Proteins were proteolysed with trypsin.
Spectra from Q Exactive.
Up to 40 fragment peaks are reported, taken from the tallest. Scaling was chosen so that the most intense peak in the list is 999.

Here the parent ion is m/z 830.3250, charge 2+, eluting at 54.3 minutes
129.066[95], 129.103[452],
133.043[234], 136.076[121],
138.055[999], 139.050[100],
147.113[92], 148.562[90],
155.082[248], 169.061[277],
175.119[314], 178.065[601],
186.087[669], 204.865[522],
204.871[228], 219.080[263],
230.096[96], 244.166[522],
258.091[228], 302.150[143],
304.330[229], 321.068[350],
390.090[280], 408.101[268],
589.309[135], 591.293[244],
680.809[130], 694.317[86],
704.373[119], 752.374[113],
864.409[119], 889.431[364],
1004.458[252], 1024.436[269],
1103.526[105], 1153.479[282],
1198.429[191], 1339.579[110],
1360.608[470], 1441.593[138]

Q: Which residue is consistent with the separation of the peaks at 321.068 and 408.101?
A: Subtraction gives 87.033, which matches the residue mass of serine (S) (87.032).

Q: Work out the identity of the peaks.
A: y1+ at 147.11; y5+ at 591.29; y6+ at 704.37; y7+ at 864.41; y8+ at 1024.44; y9+ at 1153.48; y11+ at 1339.58; b2+ at 321.07; b3+ at 408.10; y1-H2O+ at 129.10; b3-H2O+ at 390.09; a1+ at 133.04

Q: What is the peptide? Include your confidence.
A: C[Carbamidomethyl]C[Carbamidomethyl]SVEC[Carbamidomethyl]C[Carbamidomethyl]LGNC[Carbamidomethyl]IK
Probability: 0.99

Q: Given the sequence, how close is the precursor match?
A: The deviation from the calculated m/z of 830.3244 is +0.7 ppm.